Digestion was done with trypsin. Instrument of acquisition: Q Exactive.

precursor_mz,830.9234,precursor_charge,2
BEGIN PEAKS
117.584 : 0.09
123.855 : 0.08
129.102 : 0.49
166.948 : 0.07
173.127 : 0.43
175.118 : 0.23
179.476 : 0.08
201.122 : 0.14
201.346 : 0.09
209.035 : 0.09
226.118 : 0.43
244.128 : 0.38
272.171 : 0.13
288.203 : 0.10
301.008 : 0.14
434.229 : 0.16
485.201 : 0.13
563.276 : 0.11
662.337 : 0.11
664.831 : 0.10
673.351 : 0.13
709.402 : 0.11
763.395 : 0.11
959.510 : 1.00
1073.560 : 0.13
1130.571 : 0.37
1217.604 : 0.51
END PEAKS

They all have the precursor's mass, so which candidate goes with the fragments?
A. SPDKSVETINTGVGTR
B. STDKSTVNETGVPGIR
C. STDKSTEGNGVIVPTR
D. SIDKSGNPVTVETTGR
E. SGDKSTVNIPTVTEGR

Answer: D
How many b and y ions match? 2 for A, 2 for B, 1 for C, 12 for D and 2 for E.

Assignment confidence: confident, 99%
Ion assignments:
a2	173.127
y1	175.118
b2	201.122
internal DK	244.128
y4	434.229
y5	563.276
y6	662.337
b13++	664.831
y13++	673.351
y7	763.395
y9	959.510
y10	1073.560
y11	1130.571
y12	1217.604